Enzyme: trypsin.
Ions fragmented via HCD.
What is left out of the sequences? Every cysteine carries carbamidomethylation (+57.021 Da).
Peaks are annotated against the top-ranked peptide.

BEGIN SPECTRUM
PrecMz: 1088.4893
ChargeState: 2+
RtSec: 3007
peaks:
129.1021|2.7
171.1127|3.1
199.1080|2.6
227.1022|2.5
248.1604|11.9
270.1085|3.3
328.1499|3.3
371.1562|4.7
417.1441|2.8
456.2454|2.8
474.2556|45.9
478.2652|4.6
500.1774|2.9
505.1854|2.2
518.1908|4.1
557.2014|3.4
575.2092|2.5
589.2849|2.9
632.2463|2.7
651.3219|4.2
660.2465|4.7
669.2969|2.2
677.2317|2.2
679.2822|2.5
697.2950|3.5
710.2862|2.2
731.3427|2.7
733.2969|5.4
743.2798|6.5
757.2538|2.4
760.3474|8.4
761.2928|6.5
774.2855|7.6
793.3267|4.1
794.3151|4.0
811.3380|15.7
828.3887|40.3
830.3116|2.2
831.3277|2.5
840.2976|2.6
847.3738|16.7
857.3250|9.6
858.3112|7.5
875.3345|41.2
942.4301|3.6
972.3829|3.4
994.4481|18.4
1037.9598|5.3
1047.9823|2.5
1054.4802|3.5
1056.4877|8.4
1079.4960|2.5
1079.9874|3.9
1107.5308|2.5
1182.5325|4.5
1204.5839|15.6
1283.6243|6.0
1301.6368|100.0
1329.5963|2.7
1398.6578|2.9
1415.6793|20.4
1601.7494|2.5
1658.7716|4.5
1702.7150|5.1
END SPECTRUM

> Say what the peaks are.
y2 +TK	248.1604
y4 +PE	474.2556
y5 +D	589.2849
y7 +GN	760.3474
y8 +S	847.3738
y9 +F	994.4481
y10 +I	1107.5308
y11 +P	1204.5839
y12 +P	1301.6368
y12(2+)	651.3219
y13 +N	1415.6793
y14 +W	1601.7494
y15 +G	1658.7716
y19(2+)	1037.9598
b2 +TP	199.1080
b4 +GD	371.1562
b5 +M[Oxidation]	518.1908
b6 +G	575.2092
b7 +W	761.2928
b8 +N	875.3345
b9 +P	972.3829
b11 +PI	1182.5325
b12 +F	1329.5963
b16	1702.7150
y1-H2O	129.1021
y4-H2O	456.2454
y12-H2O	1283.6243
y13-NH3	1398.6578
b5-H2O	500.1774
b6-H2O	557.2014
b7-CH4SO	697.2950
b7-H2O	743.2798
b8-CH4SO	811.3380
b8-H2O	857.3250
b8-NH3	858.3112
a2	171.1127
a7	733.2969
precursor-CH4SO(2+)	1056.4877
internal-PE	227.1022
internal-PGD	270.1085
internal-PET	328.1499
internal-PGDM[Oxidation]	417.1441
internal-M[Oxidation]GWN	505.1854
internal-PGDM[Oxidation]GW	660.2465

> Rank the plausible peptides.
TPGDM[Oxidation]GWNPPIFSGNDPETK [99%]

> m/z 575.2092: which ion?
m/z 575.2092 is b6: the first 6 residues (TPGDMG), charge 1+.

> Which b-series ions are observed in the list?
b2, b4, b5, b6, b7, b8, b9, b11, b12 and b16.

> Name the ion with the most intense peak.
The peak at m/z 1301.6368 is the ion y12, which here means the last 12 residues (PPIFSGNDPETK), charge 1+.

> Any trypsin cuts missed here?
None present.